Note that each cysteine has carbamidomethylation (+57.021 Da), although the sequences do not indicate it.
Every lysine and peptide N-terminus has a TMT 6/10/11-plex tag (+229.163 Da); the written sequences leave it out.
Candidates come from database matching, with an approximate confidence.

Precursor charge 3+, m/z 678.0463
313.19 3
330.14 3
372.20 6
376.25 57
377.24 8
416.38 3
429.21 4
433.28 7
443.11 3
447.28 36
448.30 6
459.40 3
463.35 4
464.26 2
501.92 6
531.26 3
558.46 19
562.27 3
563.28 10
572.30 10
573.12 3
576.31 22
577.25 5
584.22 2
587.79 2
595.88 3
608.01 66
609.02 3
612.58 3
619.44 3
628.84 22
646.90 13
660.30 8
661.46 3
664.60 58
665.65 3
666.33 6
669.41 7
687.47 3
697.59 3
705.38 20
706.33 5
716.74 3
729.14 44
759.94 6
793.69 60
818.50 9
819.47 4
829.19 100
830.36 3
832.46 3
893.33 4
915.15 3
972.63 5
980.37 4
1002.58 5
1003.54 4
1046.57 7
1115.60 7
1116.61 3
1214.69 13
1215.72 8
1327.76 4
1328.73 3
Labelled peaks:
- a(1), 330.14
- y(1), 376.25
- y(1) isotope, 377.24
- y(2), 447.28
- y(2) isotope, 448.30
- b(7) 2+, 501.92
- b(8) 2+, 558.46
- y(3), 576.31
- y(3) isotope, 577.25
- b(9) 2+, 608.01
- b(4), 660.30
- b(4) isotope, 661.46
- b(10) 2+, 664.60
- y(4), 705.38
- y(4) isotope, 706.33
- b(11) 2+, 729.14
- b(12) 2+, 793.69
- y(5), 818.50
- y(5) isotope, 819.47
- b(13) 2+, 829.19
- b(7), 1002.58
- b(7) isotope, 1003.54
- b(8), 1115.60
- b(8) isotope, 1116.61
- b(9), 1214.69
- b(9) isotope, 1215.72
- b(10), 1327.76
- b(10) isotope, 1328.73
Peptide: QSQSQDVLVLEEAK
Estimated confidence: 99%
Molecular formula: C82[13C]8H152N20[15N]2O30; Error: -4.1 ppm; Bond coverage: 8 of 13; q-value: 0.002; Taxon: Rattus norvegicus; Observed mass: 2031.117 Da; Stretches of unproven order: Q1-S4, Q5-V7

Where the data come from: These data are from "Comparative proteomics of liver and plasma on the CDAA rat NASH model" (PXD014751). The biological source of the sample is Rattus norvegicus. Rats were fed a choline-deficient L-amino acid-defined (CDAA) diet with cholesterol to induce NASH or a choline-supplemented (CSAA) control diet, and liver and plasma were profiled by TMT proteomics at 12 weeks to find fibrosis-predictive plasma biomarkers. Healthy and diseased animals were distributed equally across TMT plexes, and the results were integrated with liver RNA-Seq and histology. Experimental condition: strain: Han Wistar (RjHan:WI); time: 12 weeks on diet; diet: CDAA and CSAA animals mixed in one TMT plex. Digestion protease: trypsin. Recorded with CID fragmentation (instrument: Orbitrap Fusion Lumos). Expect fragment mass errors of up to 0.5 m/z.